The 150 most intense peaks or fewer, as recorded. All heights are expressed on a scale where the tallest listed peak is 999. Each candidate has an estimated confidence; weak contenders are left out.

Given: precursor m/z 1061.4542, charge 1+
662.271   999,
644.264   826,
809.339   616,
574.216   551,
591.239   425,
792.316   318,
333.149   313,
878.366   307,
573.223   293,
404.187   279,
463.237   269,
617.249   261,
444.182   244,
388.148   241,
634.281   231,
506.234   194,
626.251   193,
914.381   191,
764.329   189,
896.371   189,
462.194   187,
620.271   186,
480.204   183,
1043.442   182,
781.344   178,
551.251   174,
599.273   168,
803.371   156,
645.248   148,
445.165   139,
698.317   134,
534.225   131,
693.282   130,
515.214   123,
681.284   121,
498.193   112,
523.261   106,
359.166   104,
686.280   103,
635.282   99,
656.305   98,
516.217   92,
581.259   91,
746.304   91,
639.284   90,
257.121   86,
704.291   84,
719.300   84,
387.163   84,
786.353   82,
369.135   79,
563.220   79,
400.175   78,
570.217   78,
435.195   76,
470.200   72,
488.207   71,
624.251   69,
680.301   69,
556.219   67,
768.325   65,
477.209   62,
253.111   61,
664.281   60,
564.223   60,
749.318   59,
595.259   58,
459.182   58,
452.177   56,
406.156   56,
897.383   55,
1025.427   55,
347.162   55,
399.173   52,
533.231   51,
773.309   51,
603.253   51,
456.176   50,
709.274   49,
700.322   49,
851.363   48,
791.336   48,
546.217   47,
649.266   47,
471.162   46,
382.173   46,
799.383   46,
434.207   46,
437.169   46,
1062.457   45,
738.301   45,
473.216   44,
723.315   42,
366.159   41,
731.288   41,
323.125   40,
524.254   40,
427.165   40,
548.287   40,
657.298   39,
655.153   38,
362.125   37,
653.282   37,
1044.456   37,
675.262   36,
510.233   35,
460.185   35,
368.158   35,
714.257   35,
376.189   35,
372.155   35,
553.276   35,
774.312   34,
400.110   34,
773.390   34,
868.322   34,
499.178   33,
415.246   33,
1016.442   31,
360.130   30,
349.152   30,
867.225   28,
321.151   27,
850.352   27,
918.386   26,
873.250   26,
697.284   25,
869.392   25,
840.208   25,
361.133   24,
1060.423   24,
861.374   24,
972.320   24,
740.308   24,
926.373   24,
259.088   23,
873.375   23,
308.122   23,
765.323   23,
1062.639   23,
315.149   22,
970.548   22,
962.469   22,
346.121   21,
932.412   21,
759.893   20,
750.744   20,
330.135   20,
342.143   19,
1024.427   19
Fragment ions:
253.111 → y2
400.175 → y3
599.273 → y5
656.305 → y6
803.371 → y7
932.412 → y8
259.088 → b2
406.156 → b3
591.239 → b5
662.271 → b6
809.339 → b7
896.371 → b8
382.173 → y3-H2O
581.259 → y5-H2O
639.284 → y6-NH3
786.353 → y7-NH3
914.381 → y8-H2O
445.165 → b4-H2O
573.223 → b5-H2O
574.216 → b5-NH3
644.264 → b6-H2O
645.248 → b6-NH3
791.336 → b7-H2O
792.316 → b7-NH3
878.366 → b8-H2O
634.281 → a6
781.344 → a7
1043.442 → prec-H2O
257.121 → int. GQA
333.149 → int. FGQ
347.162 → int. QAF
404.187 → int. FGQA
462.194 → int. EFGQ
635.282 → a6 13C
657.298 → y6 13C
897.383 → b8 13C
1044.456 → prec-H2O 13C
Peptide: EEFGQAFSF 0.99
PTMs: none
Elemental formula: C50H64N10O16
Monoisotopic mass: 1060.4502 Da
Precursor mass error: -3.1 ppm
Cleavages seen: 8 of 8
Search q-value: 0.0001
Organism: Homo sapiens

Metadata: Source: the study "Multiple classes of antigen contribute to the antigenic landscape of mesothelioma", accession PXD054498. The sample originates from Homo sapiens. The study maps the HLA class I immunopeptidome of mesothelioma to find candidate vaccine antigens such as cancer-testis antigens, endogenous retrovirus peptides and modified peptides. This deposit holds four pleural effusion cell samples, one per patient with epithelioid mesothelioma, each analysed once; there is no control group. Recorded for this sample: material: pleural effusion cells; clinical group: epithelioid malignant pleural mesothelioma; extract: HLA class I peptides (W6/32 immunoprecipitation). No protease was used to prepare these peptides. Instrument | Bruker Daltonics timsTOF series.